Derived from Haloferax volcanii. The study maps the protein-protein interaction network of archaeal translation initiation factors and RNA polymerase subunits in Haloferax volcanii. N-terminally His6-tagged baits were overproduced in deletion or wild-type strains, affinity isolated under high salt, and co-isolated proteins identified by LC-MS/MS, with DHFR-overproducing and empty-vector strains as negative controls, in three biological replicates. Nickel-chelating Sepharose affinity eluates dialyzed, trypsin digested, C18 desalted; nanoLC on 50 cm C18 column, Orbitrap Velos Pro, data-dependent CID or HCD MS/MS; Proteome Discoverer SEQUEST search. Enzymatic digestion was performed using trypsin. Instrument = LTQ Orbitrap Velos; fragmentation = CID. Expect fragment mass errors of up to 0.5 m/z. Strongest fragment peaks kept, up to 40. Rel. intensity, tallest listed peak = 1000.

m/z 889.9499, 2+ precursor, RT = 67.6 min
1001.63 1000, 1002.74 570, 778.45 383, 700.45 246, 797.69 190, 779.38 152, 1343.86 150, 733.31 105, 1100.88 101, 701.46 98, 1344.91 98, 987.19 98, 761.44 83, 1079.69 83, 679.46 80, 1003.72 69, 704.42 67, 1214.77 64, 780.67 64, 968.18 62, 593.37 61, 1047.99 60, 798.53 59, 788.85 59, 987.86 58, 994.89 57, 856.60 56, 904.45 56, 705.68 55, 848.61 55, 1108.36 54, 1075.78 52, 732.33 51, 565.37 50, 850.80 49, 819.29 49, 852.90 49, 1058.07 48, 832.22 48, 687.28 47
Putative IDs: {"NAHLENVPGFPAGVNSR": "90%"}
Modifications: none
Chemical formula: C77H119N25O24
Calculated mass: 1777.8860 Da
Explained intensity: 69%
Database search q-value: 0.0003
Measured neutral mass: 1777.885 Da
Matched peaks: 565.37 b5 | 679.46 b6 | 700.45 y7 | 701.46 y7 isotope | 761.44 b7-NH3 | 778.45 b7 | 779.38 b7 isotope | 797.69 y15++ | 1001.63 y10 | 1002.74 y10 isotope | 1079.69 b10 | 1100.88 y11 | 1214.77 y12 | 1343.86 y13 | 1344.91 y13 isotope